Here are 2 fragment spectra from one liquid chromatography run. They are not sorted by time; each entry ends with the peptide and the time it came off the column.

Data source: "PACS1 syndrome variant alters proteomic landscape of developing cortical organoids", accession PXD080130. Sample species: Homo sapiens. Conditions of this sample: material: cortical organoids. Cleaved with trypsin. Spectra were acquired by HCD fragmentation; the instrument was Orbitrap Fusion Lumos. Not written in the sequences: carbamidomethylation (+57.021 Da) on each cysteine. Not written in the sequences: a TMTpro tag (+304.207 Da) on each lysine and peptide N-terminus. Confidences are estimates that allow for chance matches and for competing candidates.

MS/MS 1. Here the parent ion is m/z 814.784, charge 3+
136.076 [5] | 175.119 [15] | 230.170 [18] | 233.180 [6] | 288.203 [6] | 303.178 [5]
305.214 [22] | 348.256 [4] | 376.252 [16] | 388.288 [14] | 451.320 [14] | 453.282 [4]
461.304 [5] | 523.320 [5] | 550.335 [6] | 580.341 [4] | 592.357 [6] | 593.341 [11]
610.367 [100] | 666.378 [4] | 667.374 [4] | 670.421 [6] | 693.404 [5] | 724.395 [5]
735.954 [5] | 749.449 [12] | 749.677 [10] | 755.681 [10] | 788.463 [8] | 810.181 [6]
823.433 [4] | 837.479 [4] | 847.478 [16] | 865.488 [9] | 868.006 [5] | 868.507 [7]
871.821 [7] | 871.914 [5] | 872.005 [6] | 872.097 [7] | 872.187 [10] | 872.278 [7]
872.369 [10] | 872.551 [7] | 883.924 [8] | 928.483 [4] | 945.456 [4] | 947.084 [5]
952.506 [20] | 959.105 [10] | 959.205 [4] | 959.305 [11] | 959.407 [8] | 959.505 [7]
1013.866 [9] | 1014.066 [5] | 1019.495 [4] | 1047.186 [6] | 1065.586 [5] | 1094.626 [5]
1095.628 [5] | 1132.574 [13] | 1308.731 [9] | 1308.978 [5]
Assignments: 175.119 (y1 +R), 303.178 (y3 +AG), 610.367 (y6 +PPI), 945.456 (y9 +PGT(+79.97)), 376.252 (b1 +A), 523.320 (b2 +F), 580.341 (b3 +G), 667.374 (b4 +S), 724.395 (b5 +G), 837.479 (b6 +I), 952.506 (b7 +D), 1065.586 (b8 +I), 749.449 (b9^2 +K), 593.341 (y6-NH3), 693.404 (y7-H3PO4), 847.478 (y9-H3PO4), 868.006 (b12-H3PO4^2), 348.256 (a1), 305.214 (cleaved tag), 868.507 (b12-H3PO4^2+i)
Possible identities:
- AFGSGIDIKPGT(+79.97)PPIAGR, 99%
Recorded at 113.2 min

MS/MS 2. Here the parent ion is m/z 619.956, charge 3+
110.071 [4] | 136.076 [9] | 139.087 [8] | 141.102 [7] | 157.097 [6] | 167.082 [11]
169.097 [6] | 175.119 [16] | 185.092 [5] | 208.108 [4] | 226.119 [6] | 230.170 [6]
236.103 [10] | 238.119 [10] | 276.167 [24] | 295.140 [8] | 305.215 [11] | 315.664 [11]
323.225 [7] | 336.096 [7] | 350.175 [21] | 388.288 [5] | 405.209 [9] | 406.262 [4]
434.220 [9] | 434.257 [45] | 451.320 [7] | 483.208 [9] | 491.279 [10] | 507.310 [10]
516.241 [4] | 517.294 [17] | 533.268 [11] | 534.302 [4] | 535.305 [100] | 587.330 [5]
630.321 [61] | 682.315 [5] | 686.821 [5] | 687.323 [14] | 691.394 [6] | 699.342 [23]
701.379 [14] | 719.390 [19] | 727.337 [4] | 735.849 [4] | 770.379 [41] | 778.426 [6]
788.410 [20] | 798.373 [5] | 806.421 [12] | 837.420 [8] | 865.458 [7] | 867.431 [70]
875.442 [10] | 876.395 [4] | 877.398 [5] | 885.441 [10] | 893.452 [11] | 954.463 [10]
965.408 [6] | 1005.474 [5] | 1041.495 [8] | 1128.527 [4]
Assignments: 175.119 (y1 +R), 276.167 (y2 +T), 405.209 (y3 +E), 533.268 (y4 +Q), 630.321 (y5 +P), 315.664 (y5^2), 965.408 (y8 +PAS(+79.97)), 483.208 (y8^2), 434.257 (b1 +E), 535.305 (b2 +T), 719.390 (b4 +PS), 806.421 (b5 +S), 893.452 (b6 +S), 516.241 (y4-NH3), 699.342 (y6-H3PO4), 350.175 (y6-H3PO4^2), 770.379 (y7-H3PO4), 867.431 (y8-H3PO4), 434.220 (y8-H3PO4^2), 954.463 (y9-H3PO4), 1041.495 (y10-H3PO4), 1128.527 (y11-H3PO4), 517.294 (b2-H2O), 701.379 (b4-H2O), 788.410 (b5-H2O), 875.442 (b6-H2O), 406.262 (a1), 507.310 (a2), 691.394 (a4), 778.426 (a5), 865.458 (a6), 141.102 (internal PA-CO), 157.097 (internal PS-CO), 167.082 (internal PS-H2O), 169.097 (internal PA), 185.092 (internal PS), 226.119 (internal PQ), 336.096 (internal PAS(+79.97)), 305.215 (cleaved tag)
Possible identities:
- ETPSSSPAS(+79.97)PQETR, 99%
Recorded at 40.0 min